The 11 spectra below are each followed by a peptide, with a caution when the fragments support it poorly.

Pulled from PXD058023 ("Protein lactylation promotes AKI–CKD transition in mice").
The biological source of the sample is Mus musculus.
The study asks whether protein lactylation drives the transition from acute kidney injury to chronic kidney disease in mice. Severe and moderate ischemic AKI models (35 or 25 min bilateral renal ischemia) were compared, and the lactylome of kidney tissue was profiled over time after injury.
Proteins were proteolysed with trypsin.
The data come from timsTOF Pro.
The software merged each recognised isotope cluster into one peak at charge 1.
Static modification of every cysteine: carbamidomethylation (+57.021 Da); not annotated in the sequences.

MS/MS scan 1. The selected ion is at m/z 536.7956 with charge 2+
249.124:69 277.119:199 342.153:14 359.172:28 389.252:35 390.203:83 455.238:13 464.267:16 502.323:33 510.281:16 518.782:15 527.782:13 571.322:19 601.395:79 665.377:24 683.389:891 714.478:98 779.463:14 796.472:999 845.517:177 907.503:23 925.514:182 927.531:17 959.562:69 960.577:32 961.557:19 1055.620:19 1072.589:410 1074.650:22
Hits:
- FEIFFK(hib)R, strong
Formula: C54H77N11O12; Error: +1.2 ppm; Bonds covered: 4 of 6; Residues the ladder does not order: K6-R7
Peak labels:
  796.472 y5
  683.389 y4
  1072.589 parent
  277.119 b2
  925.514 y6
  390.203 b3
  249.124 a2
  389.252 y2
  665.377 y4-H2O
  907.503 y6-H2O

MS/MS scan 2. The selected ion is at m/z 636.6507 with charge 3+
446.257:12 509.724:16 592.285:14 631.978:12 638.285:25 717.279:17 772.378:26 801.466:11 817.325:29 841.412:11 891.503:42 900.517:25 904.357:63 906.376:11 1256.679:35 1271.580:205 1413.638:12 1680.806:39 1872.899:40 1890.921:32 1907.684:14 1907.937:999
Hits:
- NLHLQK(hib)ALSTCEHDR, weak
Peak labels:
  1907.937 parent
  904.357 y7
  891.503 b7
  1680.806 y13
  817.325 y6
  772.378 y12^2+
  1413.638 y11-NH3
  446.257 b7^2+

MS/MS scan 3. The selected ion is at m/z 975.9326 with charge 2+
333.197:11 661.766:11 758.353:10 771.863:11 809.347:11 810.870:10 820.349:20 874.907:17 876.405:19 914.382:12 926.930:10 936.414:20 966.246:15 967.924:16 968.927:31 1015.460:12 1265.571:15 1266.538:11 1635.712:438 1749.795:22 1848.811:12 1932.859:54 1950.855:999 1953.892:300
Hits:
- SDLPGSEK(hib)DNEDGSTWK, weak
Peak labels:
  1950.855 parent
  1635.712 y14
  936.414 y8
  874.907 y15^2+
  1265.571 y10
  1015.460 b9
  333.197 y2
  809.347 y14-H2O^2+

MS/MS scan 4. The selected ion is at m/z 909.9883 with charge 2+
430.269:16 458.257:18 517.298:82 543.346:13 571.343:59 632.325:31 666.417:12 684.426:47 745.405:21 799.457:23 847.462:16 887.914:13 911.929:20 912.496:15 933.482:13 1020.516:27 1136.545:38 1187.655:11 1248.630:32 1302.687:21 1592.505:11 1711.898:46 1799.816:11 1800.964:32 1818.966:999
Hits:
- K(lac)GSLLIDSSTIDPSVSK, strong
Formula: C78H135N19O30; Error: -0.1 ppm; Bonds covered: 8 of 16; Residues the ladder does not order: K1-L4, S9-T10, P13-K17
Peak labels:
  1818.966 parent
  517.298 y5
  571.343 b5
  684.426 b6
  1248.630 y12
  632.325 y6
  1020.516 y10
  799.457 b7
  745.405 y7
  1302.687 b12
  458.257 b4
  933.482 y9
  543.346 a5
  666.417 b6-H2O
  1187.655 b11

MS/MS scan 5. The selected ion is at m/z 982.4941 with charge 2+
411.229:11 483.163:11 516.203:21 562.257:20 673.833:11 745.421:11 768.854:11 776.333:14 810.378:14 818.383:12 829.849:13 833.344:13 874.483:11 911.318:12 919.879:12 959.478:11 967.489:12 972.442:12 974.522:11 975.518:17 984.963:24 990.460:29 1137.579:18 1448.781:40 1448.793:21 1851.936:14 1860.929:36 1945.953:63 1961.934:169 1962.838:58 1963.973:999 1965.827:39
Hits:
- NQGSEPK(hib)YTQELTLNR, very weak
Peak labels:
  1963.973 parent
  1448.781 y11
  990.460 b8
  516.203 b5
  1137.579 y9
  810.378 b7-NH3
  972.442 b8-H2O
  745.421 y6
  974.522 y8

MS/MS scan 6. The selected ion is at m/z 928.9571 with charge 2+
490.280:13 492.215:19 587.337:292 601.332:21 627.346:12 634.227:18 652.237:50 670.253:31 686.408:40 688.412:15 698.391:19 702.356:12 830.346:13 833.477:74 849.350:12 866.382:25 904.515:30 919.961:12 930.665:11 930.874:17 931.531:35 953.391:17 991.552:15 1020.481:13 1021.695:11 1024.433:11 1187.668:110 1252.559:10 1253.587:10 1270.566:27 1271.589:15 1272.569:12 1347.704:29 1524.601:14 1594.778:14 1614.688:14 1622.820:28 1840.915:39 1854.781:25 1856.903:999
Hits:
- SFTSSCPVSAFVPK(hib)EK, strong
Formula: C83H129N19O27S; Error: -1.6 ppm; Bonds covered: 9 of 15; Residues the ladder does not order: S1-F2, T3-S5, P7-V8, K14-K16
Peak labels:
  1856.903 parent
  587.337 y4
  1187.668 y10
  833.477 y6
  652.237 b6-H2O
  686.408 y5
  670.253 b6
  904.515 y7
  1347.704 y11
  1622.820 y14
  1270.566 b12
  866.382 b8
  601.332 internal PVSAFV
  492.215 b5-H2O
  953.391 b9
  991.552 y8
  490.280 y3
  919.961 parent-H2O^2+
  1024.433 b10
  1252.559 b12-H2O

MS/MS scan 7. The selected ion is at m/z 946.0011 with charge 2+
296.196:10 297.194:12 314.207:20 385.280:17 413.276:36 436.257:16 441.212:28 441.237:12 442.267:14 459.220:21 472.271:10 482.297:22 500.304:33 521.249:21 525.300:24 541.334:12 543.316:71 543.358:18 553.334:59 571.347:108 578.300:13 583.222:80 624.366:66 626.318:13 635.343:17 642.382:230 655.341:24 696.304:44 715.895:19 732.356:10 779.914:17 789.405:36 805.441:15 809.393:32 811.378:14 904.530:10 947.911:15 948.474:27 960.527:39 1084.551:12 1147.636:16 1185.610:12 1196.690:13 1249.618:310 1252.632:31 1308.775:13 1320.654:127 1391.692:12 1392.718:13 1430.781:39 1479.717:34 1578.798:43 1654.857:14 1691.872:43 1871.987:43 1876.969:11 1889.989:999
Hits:
- VTLVSAAPEK(hib)LICEM(ox)K, strong
Formula: C82H143N19O27S2; Error: +1.8 ppm; Bonds covered: 8 of 15; Residues the ladder does not order: V1-L3, P8-K10, C13-K16
Peak labels:
  1249.618 y9
  642.382 b7
  1320.654 y10
  571.347 b6
  583.222 y4
  624.366 b7-H2O
  553.334 b6-H2O
  696.304 y5
  789.405 y13^2+
  413.276 b4
  500.304 b5
  809.393 y6
  482.297 b5-H2O
  314.207 b3
  385.280 a4
  1308.775 b12
  441.237 internal PEK(hib)
  1391.692 y11
  296.196 b3-H2O

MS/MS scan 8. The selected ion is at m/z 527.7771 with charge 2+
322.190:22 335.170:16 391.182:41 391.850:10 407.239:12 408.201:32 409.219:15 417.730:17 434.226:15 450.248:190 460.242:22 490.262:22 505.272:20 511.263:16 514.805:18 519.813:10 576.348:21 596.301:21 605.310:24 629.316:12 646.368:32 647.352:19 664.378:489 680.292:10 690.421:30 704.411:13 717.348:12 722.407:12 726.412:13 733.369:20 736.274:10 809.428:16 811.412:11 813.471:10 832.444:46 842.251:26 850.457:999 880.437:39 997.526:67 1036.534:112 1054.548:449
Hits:
- GFWK(hib)QFR, strong
Formula: C52H71N13O11; Error: +0.0 ppm; Bonds covered: 6 of 6; Residues the ladder does not order: none
Peak labels:
  850.457 y5
  664.378 y4
  1054.548 parent
  450.248 y3
  997.526 y6
  391.182 b3
  880.437 b6
  646.368 y4-H2O
  605.310 b4
  322.190 y2
  733.369 b5
  647.352 y4-NH3

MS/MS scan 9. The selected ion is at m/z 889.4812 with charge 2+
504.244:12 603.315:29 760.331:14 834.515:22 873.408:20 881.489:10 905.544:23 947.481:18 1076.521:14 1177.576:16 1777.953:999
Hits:
- GKNEAEMLAINK(hib)VFK, very weak
- GKNEAEMLAINKVFK(hib), very weak
Localization is not certain.
Peak labels, assuming the first:
  1777.953 parent
  905.544 y7
  834.515 y6
  873.408 b8
  760.331 b7

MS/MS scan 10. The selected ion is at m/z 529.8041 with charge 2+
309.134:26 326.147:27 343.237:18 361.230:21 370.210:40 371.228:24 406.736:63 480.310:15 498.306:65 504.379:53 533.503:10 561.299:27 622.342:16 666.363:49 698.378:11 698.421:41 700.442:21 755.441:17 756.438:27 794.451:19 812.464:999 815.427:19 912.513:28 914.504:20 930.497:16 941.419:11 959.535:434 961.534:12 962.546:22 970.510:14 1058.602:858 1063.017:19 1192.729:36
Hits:
- VFGGTVHK(hib)K, strong
- VFGGTVHKK(hib), very weak
Localization is not certain.
Formula: C49H79N13O13; Error: +1.5 ppm; Bonds covered: 5 of 8; Residues the ladder does not order: T5-V6, H7-K9
Peak labels, assuming the first:
  812.464 y7
  1058.602 parent
  959.535 y8
  498.306 y3
  406.736 y7^2+
  698.421 y5
  561.299 b6
  794.451 y7-H2O
  343.237 y2-H2O
  755.441 y6

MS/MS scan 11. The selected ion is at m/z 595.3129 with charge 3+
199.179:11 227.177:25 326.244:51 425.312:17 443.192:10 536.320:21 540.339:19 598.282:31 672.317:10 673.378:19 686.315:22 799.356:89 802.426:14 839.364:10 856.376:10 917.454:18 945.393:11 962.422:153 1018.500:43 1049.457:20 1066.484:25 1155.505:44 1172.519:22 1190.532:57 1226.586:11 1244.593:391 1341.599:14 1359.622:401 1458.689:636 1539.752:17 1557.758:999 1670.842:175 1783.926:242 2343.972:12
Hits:
- LLVVDPETDEHFK(hib)R, strong
Formula: C80H126N20O26; Error: +0.9 ppm; Bonds covered: 10 of 13; Residues the ladder does not order: P6-E7, F12-R14
Peak labels:
  1557.758 y12
  1458.689 y11
  1359.622 y10
  1244.593 y9
  1783.926 parent
  1670.842 y13
  326.244 b3
  1018.500 y7
  227.177 b2
  536.320 y3
  673.378 y4
  540.339 b5
  917.454 y6
  1539.752 y12-H2O
  425.312 b4
  802.426 y5
  1341.599 y10-H2O
  1226.586 y9-H2O
  199.179 a2